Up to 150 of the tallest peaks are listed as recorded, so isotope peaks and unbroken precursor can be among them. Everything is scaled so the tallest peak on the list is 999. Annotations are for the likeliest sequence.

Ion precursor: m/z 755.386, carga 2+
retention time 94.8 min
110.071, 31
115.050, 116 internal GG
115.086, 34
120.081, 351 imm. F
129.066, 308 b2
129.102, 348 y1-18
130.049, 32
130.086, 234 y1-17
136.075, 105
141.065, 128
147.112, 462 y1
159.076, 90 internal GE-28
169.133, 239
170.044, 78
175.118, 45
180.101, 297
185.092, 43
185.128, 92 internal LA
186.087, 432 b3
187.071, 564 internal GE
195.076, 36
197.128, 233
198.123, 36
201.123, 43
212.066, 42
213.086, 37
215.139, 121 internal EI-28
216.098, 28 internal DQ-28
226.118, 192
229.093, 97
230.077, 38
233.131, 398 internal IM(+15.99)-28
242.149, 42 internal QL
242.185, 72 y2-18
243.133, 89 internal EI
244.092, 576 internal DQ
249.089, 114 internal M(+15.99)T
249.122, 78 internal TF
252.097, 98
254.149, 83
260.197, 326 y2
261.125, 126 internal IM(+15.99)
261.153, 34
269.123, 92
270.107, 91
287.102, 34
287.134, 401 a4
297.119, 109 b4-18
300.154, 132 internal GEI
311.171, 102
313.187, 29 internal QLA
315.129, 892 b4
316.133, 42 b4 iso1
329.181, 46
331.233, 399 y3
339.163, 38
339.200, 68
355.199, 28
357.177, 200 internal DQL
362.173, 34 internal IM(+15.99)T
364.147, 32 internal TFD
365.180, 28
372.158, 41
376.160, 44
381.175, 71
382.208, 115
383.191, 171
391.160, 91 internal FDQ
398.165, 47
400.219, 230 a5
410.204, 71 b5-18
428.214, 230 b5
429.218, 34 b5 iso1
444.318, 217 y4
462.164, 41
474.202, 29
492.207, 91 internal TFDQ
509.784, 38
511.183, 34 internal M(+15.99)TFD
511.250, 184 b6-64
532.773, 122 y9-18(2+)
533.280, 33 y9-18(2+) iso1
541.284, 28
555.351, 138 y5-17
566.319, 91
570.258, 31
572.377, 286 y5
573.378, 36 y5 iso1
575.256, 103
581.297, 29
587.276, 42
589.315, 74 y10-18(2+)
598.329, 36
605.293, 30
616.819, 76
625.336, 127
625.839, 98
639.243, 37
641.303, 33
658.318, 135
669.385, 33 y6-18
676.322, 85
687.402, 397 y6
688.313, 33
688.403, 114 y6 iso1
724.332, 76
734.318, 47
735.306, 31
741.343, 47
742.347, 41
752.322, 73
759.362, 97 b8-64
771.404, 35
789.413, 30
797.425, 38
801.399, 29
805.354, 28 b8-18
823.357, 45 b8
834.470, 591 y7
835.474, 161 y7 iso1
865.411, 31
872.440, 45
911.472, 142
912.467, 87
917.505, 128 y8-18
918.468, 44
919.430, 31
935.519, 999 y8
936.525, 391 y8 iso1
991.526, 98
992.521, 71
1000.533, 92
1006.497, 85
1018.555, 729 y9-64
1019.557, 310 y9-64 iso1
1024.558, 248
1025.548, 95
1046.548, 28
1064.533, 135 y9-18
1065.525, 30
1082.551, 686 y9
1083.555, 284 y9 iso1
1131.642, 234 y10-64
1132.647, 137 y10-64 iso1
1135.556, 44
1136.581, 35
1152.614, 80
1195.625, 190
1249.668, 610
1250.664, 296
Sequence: AGGEIM(+15.99)TFDQLALK 0.99
Mods: oxidation on M6
Backbone bonds with an ion: 12 of 13
Protein: RP-L18e (MEDL_7091, A0A8S3Q5A9)
Location: 116-129
Taxon: Mytilus edulis

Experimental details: Sample species: Mytilus edulis. Conditions of this sample: material: digestive gland mitochondria; extract: phosphoprotein enrichment; treatment: hypoxia-reoxygenation (10 min anoxia, 15 min reoxygenation). Cleavage enzyme: trypsin. The measurements were made on Q Exactive.